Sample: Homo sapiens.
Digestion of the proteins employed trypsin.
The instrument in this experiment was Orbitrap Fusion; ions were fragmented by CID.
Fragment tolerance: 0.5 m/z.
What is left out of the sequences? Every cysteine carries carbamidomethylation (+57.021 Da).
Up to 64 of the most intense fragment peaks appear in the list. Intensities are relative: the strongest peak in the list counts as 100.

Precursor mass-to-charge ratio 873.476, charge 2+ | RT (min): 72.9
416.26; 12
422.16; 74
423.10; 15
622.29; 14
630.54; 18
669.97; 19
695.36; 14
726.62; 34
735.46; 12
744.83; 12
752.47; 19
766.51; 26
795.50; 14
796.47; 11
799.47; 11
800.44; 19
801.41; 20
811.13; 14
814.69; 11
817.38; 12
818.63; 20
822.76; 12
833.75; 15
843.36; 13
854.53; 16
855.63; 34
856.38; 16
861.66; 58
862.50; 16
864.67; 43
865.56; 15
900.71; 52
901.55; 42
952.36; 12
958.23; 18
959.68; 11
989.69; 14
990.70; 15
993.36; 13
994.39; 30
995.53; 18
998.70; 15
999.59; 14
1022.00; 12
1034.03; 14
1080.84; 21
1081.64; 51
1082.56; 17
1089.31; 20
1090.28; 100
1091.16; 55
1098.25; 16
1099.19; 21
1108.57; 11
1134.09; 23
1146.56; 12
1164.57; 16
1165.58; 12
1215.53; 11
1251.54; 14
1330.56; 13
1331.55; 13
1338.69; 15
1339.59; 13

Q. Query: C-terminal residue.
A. Lysine, written K.

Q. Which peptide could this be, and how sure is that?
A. FFLSSGLIDK[+8.0142]VDNFK[+8.0142]
Assignment confidence: 99%

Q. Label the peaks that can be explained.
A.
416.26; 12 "y3"
422.16; 74 "?"
423.10; 15 "?"
622.29; 14 "?"
630.54; 18 "y5"
669.97; 19 "y12 2+"
695.36; 14 "?"
726.62; 34 "y13 2+"
735.46; 12 "?"
744.83; 12 "?"
752.47; 19 "b7"
766.51; 26 "y6"
795.50; 14 "?"
796.47; 11 "?"
799.47; 11 "?"
800.44; 19 "?"
801.41; 20 "?"
811.13; 14 "?"
814.69; 11 "?"
817.38; 12 "?"
818.63; 20 "?"
822.76; 12 "?"
833.75; 15 "?"
843.36; 13 "?"
854.53; 16 "?"
855.63; 34 "?"
856.38; 16 "?"
861.66; 58 "?"
862.50; 16 "?"
864.67; 43 "parent-H2O 2+"
865.56; 15 "?"
900.71; 52 "?"
901.55; 42 "?"
952.36; 12 "?"
958.23; 18 "?"
959.68; 11 "?"
989.69; 14 "?"
990.70; 15 "?"
993.36; 13 "?"
994.39; 30 "?"
995.53; 18 "?"
998.70; 15 "?"
999.59; 14 "?"
1022.00; 12 "?"
1034.03; 14 "?"
1080.84; 21 "?"
1081.64; 51 "?"
1082.56; 17 "?"
1089.31; 20 "?"
1090.28; 100 "?"
1091.16; 55 "?"
1098.25; 16 "?"
1099.19; 21 "?"
1108.57; 11 "?"
1134.09; 23 "?"
1146.56; 12 "?"
1164.57; 16 "y10"
1165.58; 12 "y10 13C"
1215.53; 11 "?"
1251.54; 14 "?"
1330.56; 13 "?"
1331.55; 13 "?"
1338.69; 15 "y12"
1339.59; 13 "y12 13C"

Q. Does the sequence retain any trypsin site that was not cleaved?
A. Zero missed sites.

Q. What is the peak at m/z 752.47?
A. The peak at m/z 752.47 is b7: the first 7 residues (FFLSSGL), charge 1+.

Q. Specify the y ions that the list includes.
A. y3, y5, y6, y10, y12 and y13.

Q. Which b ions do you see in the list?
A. b7.